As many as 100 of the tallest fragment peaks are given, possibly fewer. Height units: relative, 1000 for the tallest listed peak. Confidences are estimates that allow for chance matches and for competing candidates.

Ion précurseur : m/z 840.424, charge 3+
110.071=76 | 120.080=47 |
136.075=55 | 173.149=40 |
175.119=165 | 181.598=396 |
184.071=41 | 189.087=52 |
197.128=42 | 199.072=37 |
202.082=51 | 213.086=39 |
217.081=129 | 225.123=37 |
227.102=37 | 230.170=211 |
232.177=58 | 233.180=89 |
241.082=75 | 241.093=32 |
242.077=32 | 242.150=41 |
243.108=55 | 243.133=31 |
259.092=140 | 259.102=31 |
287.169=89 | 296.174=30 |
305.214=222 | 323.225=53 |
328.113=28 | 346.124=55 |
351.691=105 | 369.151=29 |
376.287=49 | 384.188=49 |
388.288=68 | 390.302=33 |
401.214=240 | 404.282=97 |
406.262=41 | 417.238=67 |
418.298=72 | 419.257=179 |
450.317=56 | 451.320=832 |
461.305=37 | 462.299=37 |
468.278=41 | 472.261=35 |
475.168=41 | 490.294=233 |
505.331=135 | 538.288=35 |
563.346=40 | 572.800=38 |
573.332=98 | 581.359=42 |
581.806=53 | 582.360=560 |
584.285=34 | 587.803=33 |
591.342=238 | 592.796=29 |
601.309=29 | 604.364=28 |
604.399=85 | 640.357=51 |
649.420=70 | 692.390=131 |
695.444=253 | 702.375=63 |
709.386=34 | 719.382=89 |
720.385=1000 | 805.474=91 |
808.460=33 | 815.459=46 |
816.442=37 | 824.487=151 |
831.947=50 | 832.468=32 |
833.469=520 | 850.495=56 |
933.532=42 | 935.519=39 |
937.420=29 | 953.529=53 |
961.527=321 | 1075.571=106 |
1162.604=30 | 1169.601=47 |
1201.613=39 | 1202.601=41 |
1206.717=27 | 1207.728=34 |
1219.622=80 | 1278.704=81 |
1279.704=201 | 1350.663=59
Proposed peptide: [+304.2071]-NATELQNSGMSEEELMK[+304.2071] (confidence 0.99)
Modified residues: a TMTpro tag on the N-terminus and a TMTpro tag on K17
Molecular formula: C92[13C]14H177N23[15N]4O38S2
Calculated monoisotopic mass: 2518.2540 Da
Explained intensity: 63%
Cleavages seen: 15 of 16
From protein: Peroxisomal biogenesis factor 19 (Pex19, Q8VCI5)
Protein positions: 139-155
What each peak is: y1 +K[+304.2071] 451.320 | y2 +M 582.360 | y3 +L 695.444 | y4 +E 824.487 | y5 +E 953.529 | y7 +SE 1169.601 | b1 +[+304.2071]-N 419.257 | b2 +A 490.294 | b3 +T 591.342 | b4 +E 720.385 | b5 +L 833.469 | b6 +Q 961.527 | b7 +N 1075.571 | b8 +S 1162.604 | b9 +G 1219.622 | b10 +M 1350.663 | y5-H2O 935.519 | b3-H2O 573.332 | b4-H2O 702.375 | b5-H2O 815.459 | b5-NH3 816.442 | b9-H2O 1201.613 | b9-NH3 1202.601 | a2 462.299 | a3 563.346 | a4 692.390 | a5 805.474 | a6 933.532 | internal-NS-H2O 184.071 | internal-SE-CO 189.087 | internal-SE-H2O 199.072 | internal-NS 202.082 | internal-SE 217.081 | internal-EL-H2O 225.123 | internal-EE-H2O 241.082 | internal-NSG-H2O 241.093 | internal-LQ 242.150 | internal-QN 243.108 | internal-EL 243.133 | internal-EE 259.092 | internal-NSG 259.102 | internal-SEE-H2O 328.113 | internal-SEE 346.124 | internal-SEEE 475.168 | cleaved tag 305.214

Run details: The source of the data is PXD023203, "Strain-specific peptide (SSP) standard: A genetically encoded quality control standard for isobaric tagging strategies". Sample from Mus musculus. Sample details: material: liver; mixed channels: liver from 8 mouse strains (129S1/SvImJ, A/J, C57BL/6J, CAST/EiJ, NOD/ShiLtJ, NZO/HlLtJ, PWK/PhJ, WSB/EiJ). Digest: trypsin. These are HCD spectra acquired on Orbitrap Eclipse.